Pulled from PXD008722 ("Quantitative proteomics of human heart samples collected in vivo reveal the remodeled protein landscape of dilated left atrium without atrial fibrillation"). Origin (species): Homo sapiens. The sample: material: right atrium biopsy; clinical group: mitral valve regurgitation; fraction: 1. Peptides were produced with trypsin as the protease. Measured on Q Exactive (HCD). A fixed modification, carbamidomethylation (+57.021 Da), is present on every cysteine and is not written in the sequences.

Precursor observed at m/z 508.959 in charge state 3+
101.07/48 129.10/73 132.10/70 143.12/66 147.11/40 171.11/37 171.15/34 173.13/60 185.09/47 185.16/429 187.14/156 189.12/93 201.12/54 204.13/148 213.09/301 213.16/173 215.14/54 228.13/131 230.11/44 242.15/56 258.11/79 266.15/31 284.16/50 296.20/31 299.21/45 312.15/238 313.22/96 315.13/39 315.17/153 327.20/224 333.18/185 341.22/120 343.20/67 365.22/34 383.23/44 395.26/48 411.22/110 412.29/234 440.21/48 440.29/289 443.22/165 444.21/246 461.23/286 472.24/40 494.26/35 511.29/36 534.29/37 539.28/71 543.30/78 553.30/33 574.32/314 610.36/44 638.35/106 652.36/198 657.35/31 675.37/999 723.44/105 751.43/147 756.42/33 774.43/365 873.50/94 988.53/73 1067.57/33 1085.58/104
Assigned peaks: 147.11 y1 | 204.13 y2 | 333.18 y3 | 461.23 y4 | 574.32 y5 | 675.37 y6 | 774.43 y7 | 873.50 y8 | 988.53 y9 | 1085.58 y10 | 543.30 y10 2+ | 213.16 b2 | 327.20 b4 | 440.29 b5 | 652.36 b7 | 751.43 b8 | 129.10 y1-H2O | 315.17 y3-H2O | 443.22 y4-H2O | 444.21 y4-NH3 | 657.35 y6-H2O | 756.42 y7-H2O | 1067.57 y10-H2O | 534.29 y10-H2O 2+ | 185.16 a2 | 299.21 a4 | 412.29 a5 | 723.44 a8 | 143.12 LG-CO internal | 171.11 LG internal | 173.13 VT-CO internal | 185.09 PD-CO internal | 187.14 TI-CO internal | 201.12 VT internal | 213.09 PD internal | 215.14 TI internal | 228.13 LGG internal | 230.11 QE-CO internal | 242.15 IQ internal | 258.11 QE internal | 312.15 PDV internal | 315.13 QEG internal | 341.22 LGGL internal | 343.20 TIQ internal | 411.22 PDVV internal | 472.24 TIQE internal | 101.07 immonium Q
Best hit: VLGGLPDVVTIQEGK
ID confidence: 0.99
Competing matches: none
Chemical formula: C68H117N17O22
Theoretical neutral mass: 1523.8559 Da
Explained intensity: 89%
Measured neutral mass: 1523.855 Da
Order not fixed by the main ion series: V1-L2